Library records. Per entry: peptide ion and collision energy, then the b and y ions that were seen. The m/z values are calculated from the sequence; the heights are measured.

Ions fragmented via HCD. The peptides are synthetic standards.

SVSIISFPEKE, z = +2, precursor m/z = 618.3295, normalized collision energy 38
148.060 [0.080] y(1)
187.108 [0.440] b(2)
274.140 [0.260] b(3)
276.155 [0.480] y(2)
387.224 [0.020] b(4)
405.198 [0.070] y(3)
502.251 [1.000] y(4)
649.319 [0.180] y(5)
736.351 [0.170] y(6)
849.435 [0.170] y(7)
962.519 [0.020] y(8)
1049.551 [0.120] y(9)

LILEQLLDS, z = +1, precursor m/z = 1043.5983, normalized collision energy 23
227.175 [0.030] b(2)
340.259 [0.050] b(3)
469.302 [0.070] b(4)
575.304 [0.120] y(5)
597.361 [0.530] b(5)
704.346 [0.080] y(6)
710.445 [1.000] b(6)
817.430 [0.090] y(7)
823.529 [0.660] b(7)
938.556 [0.580] b(8)

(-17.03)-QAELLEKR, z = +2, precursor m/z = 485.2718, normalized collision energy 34
175.119 [0.250] y(1)
183.076 [0.170] b(2)
273.174 [0.080] y(4)(2+)
303.214 [0.570] y(2)
312.119 [0.340] b(3)
329.716 [0.270] y(5)(2+)
394.237 [0.060] y(6)(2+)
398.216 [0.030] b(7)(2+)
425.203 [0.260] b(4)
429.756 [0.040] y(7)(2+)
432.257 [0.780] y(3)
538.287 [0.030] b(5)
545.341 [1.000] y(4)
658.425 [0.330] y(5)
787.467 [0.080] y(6)

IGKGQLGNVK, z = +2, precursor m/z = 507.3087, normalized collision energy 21
147.113 [0.250] y(1)
171.113 [0.030] b(2)
246.181 [0.040] y(2)
299.208 [0.180] b(3)
417.246 [0.140] y(4)
422.256 [0.920] y(8)(2+)
434.256 [0.050] b(9)(2+)
450.767 [1.000] y(9)(2+)
484.288 [0.050] b(5)
530.330 [0.120] y(5)
597.372 [0.090] b(6)
658.388 [0.110] y(6)
715.410 [0.800] y(7)
768.436 [0.080] b(8)
843.505 [0.040] y(8)
867.505 [0.230] b(9)
900.526 [0.160] y(9)

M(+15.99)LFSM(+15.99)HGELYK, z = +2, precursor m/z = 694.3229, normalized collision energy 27
147.113 [0.440] y(1)
261.127 [0.480] b(2)
310.176 [0.420] y(2)
408.195 [0.570] b(3)
423.260 [0.230] y(3)
483.196 [0.120] b(8)(2+)
490.729 [0.090] y(8)(2+)
495.227 [0.050] b(4)
539.738 [0.140] b(9)(2+)
552.303 [0.060] y(4)
564.263 [0.580] y(9)(2+)
609.324 [0.400] y(5)
620.805 [0.140] y(10)(2+)
746.383 [0.430] y(6)
779.321 [0.090] b(6)
893.419 [0.150] y(7)
965.386 [0.220] b(8)
980.451 [0.800] y(8)
1078.470 [0.390] b(9)
1127.519 [1.000] y(9)
1240.603 [0.090] y(10)
1241.533 [0.330] b(10)

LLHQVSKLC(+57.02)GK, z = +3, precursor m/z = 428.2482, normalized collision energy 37
147.113 [0.200] y(1)
204.134 [0.410] y(2)
227.175 [0.060] b(2)
364.165 [1.000] y(3)
364.234 [0.200] b(3)
477.249 [0.620] y(4)
492.293 [0.130] b(4)
528.785 [0.250] y(9)(2+)
591.361 [0.040] b(5)
605.344 [0.170] y(5)
692.376 [0.360] y(6)
791.444 [0.320] y(7)
919.503 [0.180] y(8)

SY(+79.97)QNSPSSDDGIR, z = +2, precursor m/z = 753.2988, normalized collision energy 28
175.119 [0.130] y(1)
331.069 [0.280] b(2)
345.224 [0.050] y(3)
459.128 [0.230] b(3)
460.251 [0.040] y(4)
573.170 [0.060] b(4)
660.203 [0.150] b(5)
662.310 [0.050] y(6)
749.342 [0.110] y(7)
846.395 [1.000] y(8)
933.427 [0.340] y(9)
1047.470 [0.280] y(10)
1175.529 [0.060] y(11)

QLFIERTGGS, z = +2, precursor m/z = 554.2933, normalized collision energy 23
106.050 [0.080] y(1)
163.071 [0.040] y(2)
220.093 [0.040] y(3)
242.150 [0.560] b(2)
321.140 [0.110] y(4)
389.218 [0.480] b(3)
433.722 [0.300] y(8)(2+)
444.751 [0.020] b(7)(2+)
473.261 [0.050] b(8)(2+)
477.242 [0.250] y(5)
490.264 [0.330] y(9)(2+)
501.772 [0.120] b(9)(2+)
502.302 [0.330] b(4)
606.284 [0.890] y(6)
631.345 [0.090] b(5)
719.368 [1.000] y(7)
787.446 [0.110] b(6)
866.437 [0.760] y(8)
888.494 [0.090] b(7)
945.515 [0.060] b(8)
1002.537 [0.040] b(9)

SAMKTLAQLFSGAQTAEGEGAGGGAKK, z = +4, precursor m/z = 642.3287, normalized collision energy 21
147.113 [0.010] y(1)
159.076 [0.060] b(2)
290.117 [0.010] b(3)
416.223 [0.190] b(8)(2+)
418.212 [0.010] b(4)
472.765 [0.220] b(9)(2+)
492.574 [0.040] y(17)(3+)
516.259 [0.020] y(12)(2+)
541.597 [0.160] y(18)(3+)
546.299 [0.080] b(10)(2+)
566.783 [0.030] y(13)(2+)
579.292 [0.040] y(19)(3+)
589.816 [0.060] b(11)(2+)
621.978 [0.030] y(20)(3+)
630.813 [0.060] y(14)(2+)
632.344 [0.030] b(6)
645.368 [0.010] y(8)
666.331 [0.060] y(15)(2+)
694.842 [0.460] y(16)(2+)
703.381 [0.080] b(7)
738.358 [1.000] y(17)(2+)
759.733 [0.020] y(24)(3+)
803.413 [0.180] y(25)(3+)
811.892 [0.790] y(18)(2+)
827.092 [0.010] y(26)(3+)
831.439 [0.310] b(8)
868.434 [0.280] y(19)(2+)
932.463 [0.010] y(20)(2+)
944.523 [0.200] b(9)

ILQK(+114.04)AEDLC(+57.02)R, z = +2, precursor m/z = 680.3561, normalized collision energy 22
175.119 [0.110] y(1)
227.175 [0.140] b(2)
335.150 [0.120] y(2)
355.234 [0.200] b(3)
448.234 [0.180] y(3)
503.243 [0.060] y(7)(2+)
563.261 [0.240] y(4)
567.272 [1.000] y(8)(2+)
597.372 [0.280] b(4)
623.814 [0.560] y(9)(2+)
668.409 [0.170] b(5)
692.303 [0.300] y(5)
763.340 [0.670] y(6)
797.452 [0.120] b(6)
912.479 [0.110] b(7)
1005.478 [0.510] y(7)
1025.563 [0.120] b(8)
1133.537 [0.300] y(8)
1185.593 [0.080] b(9)

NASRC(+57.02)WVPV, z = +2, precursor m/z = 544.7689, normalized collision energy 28
118.086 [0.040] y(1)
186.087 [0.020] b(2)
215.139 [1.000] y(2)
314.207 [0.020] y(3)
388.169 [0.010] b(6)(2+)
437.703 [0.020] b(7)(2+)
589.251 [0.010] b(5)
775.330 [0.170] b(6)
874.399 [0.940] b(7)
903.451 [0.040] y(7)

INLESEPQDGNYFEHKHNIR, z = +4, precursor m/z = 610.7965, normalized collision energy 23
228.134 [0.290] b(2)
341.218 [0.060] b(3)
453.230 [0.060] y(10)(3+)
470.261 [0.070] b(4)
472.237 [0.020] y(11)(3+)
510.580 [0.030] y(12)(3+)
539.305 [0.050] y(4)
540.789 [0.040] y(8)(2+)
557.293 [0.020] b(5)
585.617 [1.000] y(14)(3+)
622.320 [0.040] y(9)(2+)
628.631 [0.030] y(15)(3+)
657.642 [0.100] y(16)(3+)
679.342 [0.050] y(10)(2+)
686.336 [0.130] b(6)
700.656 [0.100] y(17)(3+)
707.852 [0.230] y(11)(2+)
738.351 [0.370] y(18)(3+)
765.366 [0.540] y(12)(2+)
776.365 [0.130] y(19)(3+)
829.395 [0.090] y(13)(2+)
877.922 [0.370] y(14)(2+)
942.443 [0.030] y(15)(2+)
985.959 [0.110] y(16)(2+)
1050.480 [0.040] y(17)(2+)

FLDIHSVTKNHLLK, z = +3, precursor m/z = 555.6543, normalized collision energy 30
147.113 [0.100] y(1)
260.197 [0.100] y(2)
261.160 [0.150] b(2)
373.281 [0.030] y(3)
376.187 [0.110] b(3)
427.266 [0.020] y(7)(2+)
457.243 [0.040] b(8)(2+)
510.340 [0.030] y(4)
520.317 [0.050] y(9)(2+)
588.846 [0.310] y(10)(2+)
624.383 [0.050] y(5)
626.330 [0.020] b(5)
645.388 [0.190] y(11)(2+)
646.841 [0.020] b(11)(2+)
702.902 [1.000] y(12)(2+)
752.478 [0.030] y(6)
759.444 [0.370] y(13)(2+)
853.525 [0.100] y(7)
913.478 [0.040] b(8)
952.594 [0.040] y(8)
1039.626 [0.120] y(9)

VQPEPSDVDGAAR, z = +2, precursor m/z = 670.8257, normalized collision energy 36
175.119 [0.060] y(1)
228.134 [0.300] b(2)
246.156 [0.020] y(2)
317.193 [0.010] y(3)
374.215 [0.540] y(4)
444.215 [0.350] y(9)(2+)
489.242 [0.120] y(5)
557.262 [0.020] y(11)(2+)
588.310 [0.270] y(6)
703.337 [0.120] y(7)
790.369 [0.170] y(8)
887.422 [1.000] y(9)
1016.464 [0.060] y(10)
1095.495 [0.030] b(11)
1113.517 [0.750] y(11)